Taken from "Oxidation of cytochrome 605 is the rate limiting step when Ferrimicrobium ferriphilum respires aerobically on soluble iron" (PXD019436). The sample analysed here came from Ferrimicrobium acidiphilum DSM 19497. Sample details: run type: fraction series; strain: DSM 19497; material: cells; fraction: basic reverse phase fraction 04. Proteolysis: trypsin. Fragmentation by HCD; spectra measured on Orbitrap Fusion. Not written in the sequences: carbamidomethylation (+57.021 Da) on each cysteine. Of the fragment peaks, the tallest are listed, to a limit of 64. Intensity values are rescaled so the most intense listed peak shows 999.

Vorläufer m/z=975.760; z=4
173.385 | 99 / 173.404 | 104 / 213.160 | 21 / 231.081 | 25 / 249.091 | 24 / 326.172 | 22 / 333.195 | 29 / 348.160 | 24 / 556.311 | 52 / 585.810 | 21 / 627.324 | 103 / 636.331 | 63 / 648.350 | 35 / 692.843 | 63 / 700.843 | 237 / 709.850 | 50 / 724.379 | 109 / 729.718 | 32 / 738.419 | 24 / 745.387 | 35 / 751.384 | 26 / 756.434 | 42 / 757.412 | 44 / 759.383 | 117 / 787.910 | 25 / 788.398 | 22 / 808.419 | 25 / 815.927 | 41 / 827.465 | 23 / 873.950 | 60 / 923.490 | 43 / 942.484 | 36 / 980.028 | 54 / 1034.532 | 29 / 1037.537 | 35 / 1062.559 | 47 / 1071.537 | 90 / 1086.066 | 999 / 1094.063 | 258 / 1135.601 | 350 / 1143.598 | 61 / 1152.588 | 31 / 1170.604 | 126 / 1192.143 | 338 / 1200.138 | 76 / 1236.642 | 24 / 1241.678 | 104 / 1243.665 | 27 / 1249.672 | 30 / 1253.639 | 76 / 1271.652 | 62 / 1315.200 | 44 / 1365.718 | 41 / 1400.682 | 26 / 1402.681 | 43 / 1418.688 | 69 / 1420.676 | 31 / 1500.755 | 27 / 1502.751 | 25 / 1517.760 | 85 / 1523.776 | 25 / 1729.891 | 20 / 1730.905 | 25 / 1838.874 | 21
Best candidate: TGINGLSIADEVTM(ox)VIVPDLVTAATRPDGTIDLAMWK - 0.99
Share of listed intensity explained: 63%
Protein match: Phage tail sheath protein (FEAC_28460, A0A0D8FR14)
Taxon: Ferrimicrobium acidiphilum
Neutral mass: 3899.011 Da
Residues the ladder does not order: T1-L6, S7-I8, D10-E11, T22-A23, A24-D28, G29-D32, L33-M35, W36-K37
Peak assignments:
  213.160 VI internal
  231.081 TM(ox)-H2O internal
  249.091 TM(ox) internal
  326.172 PDL internal
  333.195 y2
  348.160 VTM(ox) internal
  556.311 b6
  648.350 y5
  724.379 y20^3
  738.419 b8-H2O
  756.434 b8
  787.910 y14^2
  827.465 b9
  873.950 y16^2
  923.490 y17^2
  980.028 y18^2
  1034.532 y9
  1037.537 y19^2
  1071.537 b11
  1086.066 y20^2
  1135.601 y21^2
  1152.588 b12-H2O
  1170.604 b12
  1192.143 y22^2
  1241.678 y23^2
  1243.665 a13
  1253.639 b13-H2O
  1271.652 b13
  1315.200 y24^2
  1365.718 y25^2
  1400.682 b14-H2O
  1418.688 b14
  1517.760 b15